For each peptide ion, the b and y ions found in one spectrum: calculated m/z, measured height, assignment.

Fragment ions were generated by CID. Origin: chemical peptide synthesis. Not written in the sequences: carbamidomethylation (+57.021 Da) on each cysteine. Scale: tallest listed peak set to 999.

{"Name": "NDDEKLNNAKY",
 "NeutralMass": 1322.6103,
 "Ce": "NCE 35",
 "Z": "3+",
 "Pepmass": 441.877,
 "ms2": {"182.081": [36, "y1"], "191.110": [1, "y3++"], "230.077": [92, "b2"], "248.132": [8, "y4++"], "301.624": [1, "b5++"], "310.176": [29, "y2"], "345.104": [18, "b3"], "358.167": [2, "b6++"], "361.695": [22, "y6++"], "381.213": [45, "y3"], "415.188": [17, "b7++"], "474.147": [6, "b4"], "490.264": [181, "y8++"], "495.256": [57, "y4"], "507.728": [12, "b9++"], "547.777": [999, "y9++"], "571.775": [58, "b10++"], "602.242": [20, "b5"], "605.291": [187, "y10++"], "609.299": [25, "y5"], "715.326": [3, "b6"], "722.383": [10, "y6"], "829.369": [1, "b7"], "850.478": [2, "y7"], "943.412": [1, "b8"], "979.521": [1, "y8"], "1014.449": [4, "b9"]}}

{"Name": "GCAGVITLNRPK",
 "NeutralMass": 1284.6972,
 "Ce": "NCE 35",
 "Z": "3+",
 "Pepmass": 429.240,
 "ms2": {"122.586": [1, "y2++"], "147.113": [4, "y1"], "218.059": [999, "b2"], "244.166": [36, "y2"], "257.658": [8, "y4++"], "289.096": [329, "b3"], "314.200": [62, "y5++"], "346.118": [25, "b4"], "364.724": [113, "y6++"], "400.267": [30, "y3"], "421.266": [677, "y7++"], "445.186": [78, "b5"], "470.801": [100, "y8++"], "514.310": [122, "y4"], "521.777": [12, "b10++"], "558.270": [42, "b6"], "570.303": [6, "b11++"], "627.394": [69, "y5"], "659.318": [26, "b7"], "728.441": [85, "y6"], "772.402": [2, "b8"], "841.525": [15, "y7"], "940.594": [6, "y8"]}}

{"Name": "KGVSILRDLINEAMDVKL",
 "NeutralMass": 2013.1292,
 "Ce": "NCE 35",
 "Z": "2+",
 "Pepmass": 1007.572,
 "ms2": {"285.192": [1, "b3"], "359.265": [74, "y3"], "372.224": [4, "b4"], "474.292": [32, "y4"], "485.308": [27, "b5"], "491.806": [2, "b9++"], "548.348": [6, "b10++"], "573.315": [10, "y10++"], "598.392": [31, "b6"], "605.333": [47, "y5"], "605.369": [47, "b11++"], "669.891": [82, "b12++"], "676.370": [62, "y6"], "705.409": [123, "b13++"], "754.493": [67, "b7"], "765.421": [21, "y13++"], "770.929": [90, "b14++"], "805.412": [68, "y7"], "828.443": [999, "b15++"], "865.479": [12, "y15++"], "869.520": [271, "b8"], "877.977": [551, "b16++"], "915.014": [42, "y16++"], "919.455": [118, "y8"], "942.025": [685, "b17++"], "943.524": [124, "y17++"], "982.604": [94, "b9"]}}

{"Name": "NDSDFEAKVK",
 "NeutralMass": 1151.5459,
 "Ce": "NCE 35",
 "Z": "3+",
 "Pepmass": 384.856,
 "ms2": {"147.113": [17, "y1"], "187.642": [10, "y3++"], "223.160": [104, "y4++"], "230.077": [226, "b2"], "246.181": [19, "y2"], "287.682": [40, "y5++"], "317.109": [10, "b3"], "361.216": [427, "y6++"], "418.729": [165, "y7++"], "432.136": [42, "b4"], "445.313": [27, "y4"], "454.193": [26, "b8++"], "462.245": [999, "y8++"], "519.759": [313, "y9++"], "574.356": [7, "y5"], "579.205": [14, "b5"], "708.247": [16, "b6"], "721.424": [2, "y6"], "907.379": [1, "b8"]}}

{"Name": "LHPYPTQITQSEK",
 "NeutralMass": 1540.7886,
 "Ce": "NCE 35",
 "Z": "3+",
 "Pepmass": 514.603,
 "ms2": {"147.113": [10, "y1"], "182.097": [2, "y3++"], "246.127": [6, "y4++"], "251.150": [491, "b2"], "256.137": [6, "b4++"], "276.155": [29, "y2"], "296.650": [112, "y5++"], "304.663": [65, "b5++"], "348.203": [5, "b3"], "353.193": [208, "y6++"], "355.187": [262, "b6++"], "363.187": [130, "y3"], "417.222": [169, "y7++"], "419.216": [574, "b7++"], "467.746": [49, "y8++"], "475.758": [957, "b8++"], "491.246": [225, "y4"], "511.266": [4, "b4"], "526.282": [148, "b9++"], "590.311": [96, "b10++"], "592.294": [879, "y5"], "597.804": [13, "y10++"], "608.319": [22, "b5"], "633.828": [40, "b11++"], "646.330": [228, "y11++"], "698.349": [151, "b12++"], "705.378": [999, "y6"], "709.367": [158, "b6"], "833.436": [165, "y7"], "837.425": [281, "b7"], "934.484": [13, "y8"], "950.509": [37, "b8"], "1031.537": [3, "y9"], "1051.557": [2, "b9"], "1266.648": [2, "b11"]}}

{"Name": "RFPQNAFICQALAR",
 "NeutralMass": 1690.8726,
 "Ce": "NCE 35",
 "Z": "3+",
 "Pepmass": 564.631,
 "ms2": {"175.119": [77, "y1"], "180.124": [1, "y3++"], "201.118": [22, "b3++"], "246.156": [276, "y2"], "265.148": [4, "b4++"], "279.672": [29, "y5++"], "304.177": [30, "b2"], "322.169": [50, "b5++"], "357.688": [430, "b6++"], "359.240": [465, "y3"], "359.687": [465, "y6++"], "401.230": [19, "b3"], "416.229": [307, "y7++"], "430.277": [185, "y4"], "431.222": [530, "b7++"], "487.764": [999, "b8++"], "489.763": [299, "y8++"], "525.282": [53, "y9++"], "529.288": [113, "b4"], "558.336": [433, "y5"], "582.303": [19, "y10++"], "631.809": [218, "b10++"], "643.331": [69, "b5"], "646.332": [16, "y11++"], "667.327": [572, "b11++"], "694.859": [27, "y12++"], "714.368": [264, "b6"], "718.366": [625, "y6"], "723.869": [928, "b12++"], "759.388": [412, "b13++"], "768.393": [6, "y13++"], "831.451": [396, "y7"], "861.437": [247, "b7"], "974.521": [88, "b8"], "978.519": [159, "y8"], "1049.556": [6, "y9"], "1134.551": [14, "b9"], "1163.599": [2, "y10"], "1291.658": [2, "y11"]}}

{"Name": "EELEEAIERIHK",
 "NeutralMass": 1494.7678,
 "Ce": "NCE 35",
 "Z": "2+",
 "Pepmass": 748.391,
 "ms2": {"259.092": [96, "b2"], "284.172": [191, "y2"], "372.177": [147, "b3"], "397.256": [110, "y3"], "398.245": [33, "y6++"], "498.285": [107, "y8++"], "501.219": [31, "b4"], "550.267": [75, "b9++"], "553.357": [604, "y4"], "562.807": [120, "y9++"], "619.349": [561, "y10++"], "630.262": [75, "b5"], "675.338": [999, "b11++"], "682.399": [416, "y5"], "683.870": [427, "y11++"], "701.299": [202, "b6"], "795.484": [266, "y6"], "814.383": [122, "b7"], "866.521": [567, "y7"], "943.425": [128, "b8"], "995.563": [350, "y8"], "1099.527": [285, "b9"], "1124.606": [107, "y9"], "1212.611": [944, "b10"], "1237.690": [52, "y10"], "1349.670": [413, "b11"], "1366.733": [6, "y11"]}}

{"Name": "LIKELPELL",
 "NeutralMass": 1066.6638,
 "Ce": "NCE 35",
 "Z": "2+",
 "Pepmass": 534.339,
 "ms2": {"227.175": [124, "b2"], "245.186": [93, "y2"], "299.202": [1, "b5++"], "347.729": [10, "b6++"], "355.270": [26, "b3"], "374.229": [12, "y3"], "412.250": [71, "b7++"], "421.255": [4, "y7++"], "468.792": [802, "b8++"], "471.281": [999, "y4"], "477.797": [19, "y8++"], "484.313": [62, "b4"], "584.365": [37, "y5"], "597.397": [918, "b5"], "694.450": [40, "b6"], "713.408": [40, "y6"], "823.492": [334, "b7"], "841.503": [407, "y7"], "936.576": [180, "b8"], "954.587": [16, "y8"]}}

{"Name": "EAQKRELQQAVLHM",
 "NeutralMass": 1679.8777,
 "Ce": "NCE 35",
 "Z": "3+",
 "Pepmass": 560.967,
 "ms2": {"201.087": [6, "b2"], "229.124": [5, "b4++"], "287.117": [193, "y2"], "307.174": [5, "b5++"], "329.146": [18, "b3"], "371.696": [23, "b6++"], "400.201": [83, "y3"], "428.238": [26, "b7++"], "457.241": [9, "b4"], "470.258": [29, "y8++"], "492.267": [60, "b8++"], "499.270": [108, "y4"], "534.779": [26, "y9++"], "556.296": [4, "b9++"], "570.307": [105, "y5"], "591.815": [52, "b10++"], "612.830": [98, "y10++"], "613.342": [63, "b5"], "641.349": [231, "b11++"], "676.877": [180, "y11++"], "697.891": [999, "b12++"], "698.365": [999, "y6"], "740.906": [115, "y12++"], "742.384": [34, "b6"], "766.421": [593, "b13++"], "776.425": [16, "y13++"], "826.424": [36, "y7"], "855.468": [25, "b7"], "939.508": [21, "y8"], "983.527": [18, "b8"], "1068.551": [5, "y9"], "1111.585": [3, "b9"], "1182.623": [2, "b10"], "1224.652": [2, "y10"], "1281.691": [3, "b11"], "1394.775": [5, "b12"]}}

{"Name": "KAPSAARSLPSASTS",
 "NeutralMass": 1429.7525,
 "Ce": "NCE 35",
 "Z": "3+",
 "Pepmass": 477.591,
 "ms2": {"200.139": [9, "b2"], "207.098": [53, "y2"], "228.134": [2, "b5++"], "294.130": [133, "y3"], "297.192": [1, "b3"], "341.703": [18, "b7++"], "365.167": [7, "y4"], "384.224": [9, "b4"], "385.219": [9, "b8++"], "441.761": [474, "b9++"], "452.199": [21, "y5"], "453.238": [23, "y9++"], "455.261": [30, "b5"], "488.757": [4, "y10++"], "490.288": [15, "b10++"], "524.275": [8, "y11++"], "526.298": [6, "b6"], "533.804": [33, "b11++"], "549.251": [168, "y6"], "567.791": [5, "y12++"], "569.322": [577, "b12++"], "612.838": [455, "b13++"], "616.318": [44, "y13++"], "651.836": [59, "y14++"], "662.336": [190, "y7"], "663.362": [999, "b14++"], "682.399": [2, "b7"], "749.368": [4, "y8"], "769.432": [4, "b8"], "882.516": [2, "b9"], "905.469": [1, "y9"], "1047.543": [1, "y11"]}}

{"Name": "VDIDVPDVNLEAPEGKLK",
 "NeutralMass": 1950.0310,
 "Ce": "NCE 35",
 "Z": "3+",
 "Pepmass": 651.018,
 "ms2": {"215.103": [60, "b2"], "223.160": [1, "y4++"], "260.197": [2, "y2"], "328.187": [54, "b3"], "336.208": [4, "y6++"], "371.727": [5, "y7++"], "388.292": [1, "y3"], "436.248": [4, "y8++"], "443.214": [118, "b4"], "445.313": [6, "y4"], "492.790": [2, "y9++"], "542.282": [193, "b5"], "549.811": [2, "y10++"], "599.346": [11, "y11++"], "639.335": [13, "b6"], "656.859": [5, "y12++"], "671.409": [13, "y6"], "705.385": [853, "y13++"], "742.446": [11, "y7"], "754.362": [3, "b7"], "754.920": [365, "y14++"], "812.433": [992, "y15++"], "846.428": [1, "b16++"], "853.430": [4, "b8"], "868.975": [999, "y16++"], "871.488": [19, "y8"], "926.489": [242, "y17++"], "967.473": [3, "b9"], "984.572": [1, "y9"], "1080.557": [4, "b10"], "1098.615": [3, "y10"], "1197.684": [2, "y11"], "1209.600": [2, "b11"], "1280.637": [1, "b12"], "1409.763": [1, "y13"], "1508.832": [1, "y14"]}}

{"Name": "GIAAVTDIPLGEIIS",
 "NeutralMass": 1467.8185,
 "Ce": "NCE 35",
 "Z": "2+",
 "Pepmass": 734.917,
 "ms2": {"219.134": [31, "y2"], "242.150": [32, "b3"], "313.187": [89, "b4"], "332.218": [46, "y3"], "412.255": [457, "b5"], "461.261": [48, "y4"], "513.303": [76, "b6"], "518.282": [81, "y5"], "628.330": [175, "b7"], "631.366": [38, "y6"], "728.419": [127, "y7"], "741.414": [190, "b8"], "838.467": [22, "b9"], "841.503": [153, "y8"], "951.551": [127, "b10"], "956.530": [91, "y9"], "1008.572": [57, "b11"], "1057.578": [999, "y10"], "1137.615": [217, "b12"], "1156.646": [78, "y11"], "1227.683": [53, "y12"], "1250.699": [426, "b13"], "1363.783": [1, "b14"]}}